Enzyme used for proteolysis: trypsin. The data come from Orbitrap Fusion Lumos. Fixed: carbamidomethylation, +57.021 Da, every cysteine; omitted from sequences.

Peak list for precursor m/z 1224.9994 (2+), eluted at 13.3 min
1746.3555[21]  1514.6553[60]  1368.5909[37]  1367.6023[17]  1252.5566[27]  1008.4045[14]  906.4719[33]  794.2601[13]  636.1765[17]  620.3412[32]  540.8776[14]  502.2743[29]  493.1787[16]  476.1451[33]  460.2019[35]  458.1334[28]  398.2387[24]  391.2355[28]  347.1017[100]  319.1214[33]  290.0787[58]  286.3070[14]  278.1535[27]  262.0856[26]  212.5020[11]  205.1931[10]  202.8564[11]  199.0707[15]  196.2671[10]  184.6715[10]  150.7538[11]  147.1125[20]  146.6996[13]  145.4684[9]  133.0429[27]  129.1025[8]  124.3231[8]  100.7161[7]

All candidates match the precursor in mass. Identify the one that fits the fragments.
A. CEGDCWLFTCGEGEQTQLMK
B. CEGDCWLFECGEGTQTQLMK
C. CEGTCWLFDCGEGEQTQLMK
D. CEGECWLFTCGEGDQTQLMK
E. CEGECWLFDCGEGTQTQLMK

Choice E (CEGECWLFDCGEGTQTQLMK).

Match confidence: confident, 99%
Fragment ions:
129.1025,y1-H2O
133.0429,a1
147.1125,y1
262.0856,a2
278.1535,y2
290.0787,b2
347.1017,b3
391.2355,y3
458.1334,b4-H2O
460.2019,CWL internal
476.1451,b4
502.2743,y4-NH3
620.3412,y5
636.1765,b5
906.4719,y8
1252.5566,y11
1367.6023,y12
1514.6553,y13